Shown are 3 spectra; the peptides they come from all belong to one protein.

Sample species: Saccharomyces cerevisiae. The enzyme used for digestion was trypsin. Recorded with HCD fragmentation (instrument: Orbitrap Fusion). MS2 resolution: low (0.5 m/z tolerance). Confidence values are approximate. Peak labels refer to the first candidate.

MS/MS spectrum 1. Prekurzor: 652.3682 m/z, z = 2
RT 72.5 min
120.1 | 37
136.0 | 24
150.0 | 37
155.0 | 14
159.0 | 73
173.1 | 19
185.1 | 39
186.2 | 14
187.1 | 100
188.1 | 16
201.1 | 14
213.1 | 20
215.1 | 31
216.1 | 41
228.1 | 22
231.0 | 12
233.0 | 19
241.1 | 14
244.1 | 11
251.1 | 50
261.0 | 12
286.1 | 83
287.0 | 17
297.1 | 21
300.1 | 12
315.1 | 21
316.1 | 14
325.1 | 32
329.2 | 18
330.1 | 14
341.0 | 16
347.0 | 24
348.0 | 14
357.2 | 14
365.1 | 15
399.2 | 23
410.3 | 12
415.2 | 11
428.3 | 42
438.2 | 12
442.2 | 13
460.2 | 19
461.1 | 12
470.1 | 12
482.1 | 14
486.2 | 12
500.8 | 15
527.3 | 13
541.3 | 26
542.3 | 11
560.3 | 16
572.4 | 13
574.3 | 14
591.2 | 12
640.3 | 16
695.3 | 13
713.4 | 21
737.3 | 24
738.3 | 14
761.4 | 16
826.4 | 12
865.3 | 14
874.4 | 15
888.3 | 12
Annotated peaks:
150.0: y1+ +M
251.1: y2+ +T
365.1: y3+ +N
591.2: y5+ +IL
187.1: b2+ +SV
286.1: b3+ +V
399.2: b4+ +I
486.2: b5+ +S
713.4: b7+ +QV
826.4: b8+ +I
233.0: y2-H2O+
460.2: y4-H2O+
695.3: b7-H2O+
159.0: a2+
Leading candidate: SVVISQVILNTM (firm, 99%)

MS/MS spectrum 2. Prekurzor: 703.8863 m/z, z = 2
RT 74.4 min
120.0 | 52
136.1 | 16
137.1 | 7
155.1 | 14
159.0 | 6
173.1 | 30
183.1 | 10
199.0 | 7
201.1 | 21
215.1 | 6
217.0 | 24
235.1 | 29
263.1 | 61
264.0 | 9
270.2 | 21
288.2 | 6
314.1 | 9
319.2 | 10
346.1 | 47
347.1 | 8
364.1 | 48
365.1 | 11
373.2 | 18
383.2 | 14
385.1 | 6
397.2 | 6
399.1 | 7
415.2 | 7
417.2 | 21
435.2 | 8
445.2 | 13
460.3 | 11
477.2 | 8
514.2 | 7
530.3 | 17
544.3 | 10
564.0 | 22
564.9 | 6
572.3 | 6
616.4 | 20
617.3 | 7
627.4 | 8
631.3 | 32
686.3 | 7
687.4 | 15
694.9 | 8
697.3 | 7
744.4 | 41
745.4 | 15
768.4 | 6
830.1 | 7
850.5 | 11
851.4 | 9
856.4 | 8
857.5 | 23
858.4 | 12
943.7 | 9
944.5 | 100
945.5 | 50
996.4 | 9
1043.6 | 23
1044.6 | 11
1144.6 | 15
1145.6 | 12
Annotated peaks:
155.1: y1+ +K[+8.0142]
270.2: y2+ +D
383.2: y3+ +L
530.3: y4+ +F
631.3: y5+ +T
744.4: y6+ +L
373.2: y6++
857.5: y7+ +I
944.5: y8+ +S
1043.6: y9+ +V
1144.6: y10+ +T
263.1: b2+ +FD
364.1: b3+ +T
346.1: b3-H2O+
445.2: b4-H2O+
235.1: a2+
435.2: a4+
694.9: precursor-H2O++
365.1: b3+ M+1
745.4: y6+ M+1
858.4: y7+ M+1
945.5: y8+ M+1
1044.6: y9+ M+1
1145.6: y10+ M+1
Leading candidate: FDTVSILTFLDK[+8.0142] (firm, 99%)

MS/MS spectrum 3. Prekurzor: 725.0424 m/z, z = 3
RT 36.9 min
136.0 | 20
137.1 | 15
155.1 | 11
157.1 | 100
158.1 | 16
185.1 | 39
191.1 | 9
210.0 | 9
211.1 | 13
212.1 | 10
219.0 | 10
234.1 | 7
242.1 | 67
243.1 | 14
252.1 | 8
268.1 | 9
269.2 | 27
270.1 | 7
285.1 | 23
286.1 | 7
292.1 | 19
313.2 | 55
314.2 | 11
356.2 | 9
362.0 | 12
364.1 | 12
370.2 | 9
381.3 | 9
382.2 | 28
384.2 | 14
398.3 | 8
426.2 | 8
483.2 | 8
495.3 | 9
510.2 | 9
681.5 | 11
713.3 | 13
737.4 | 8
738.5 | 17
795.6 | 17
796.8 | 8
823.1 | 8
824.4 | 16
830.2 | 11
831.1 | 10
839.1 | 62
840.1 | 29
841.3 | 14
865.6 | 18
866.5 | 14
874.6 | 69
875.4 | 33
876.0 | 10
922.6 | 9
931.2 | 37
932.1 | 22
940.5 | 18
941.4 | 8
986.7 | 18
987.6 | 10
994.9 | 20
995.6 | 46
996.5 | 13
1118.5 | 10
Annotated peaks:
155.1: y1+ +K[+8.0142]
269.2: y2+ +N
382.2: y3+ +L
495.3: y4+ +I
737.4: y6+ +NQ
1118.5: y9+ +DEH
681.5: y12++ +SGV
738.5: y13++ +N
795.6: y14++ +N
839.1: y15++ +S
931.2: y17++ +LA
994.9: y19++ +GA
185.1: b2+ +AI
242.1: b3+ +G
313.2: b4+ +A
426.2: b5+ +L
252.1: y2-NH3+
157.1: a2+
398.3: a5+
874.6: y16++ or y7+
Leading candidate: AIGALASNNSGVDEHNQILNK[+8.0142] (firm, 99%)

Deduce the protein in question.
U3 small nucleolar RNA-associated protein 10 (UTP10, P42945).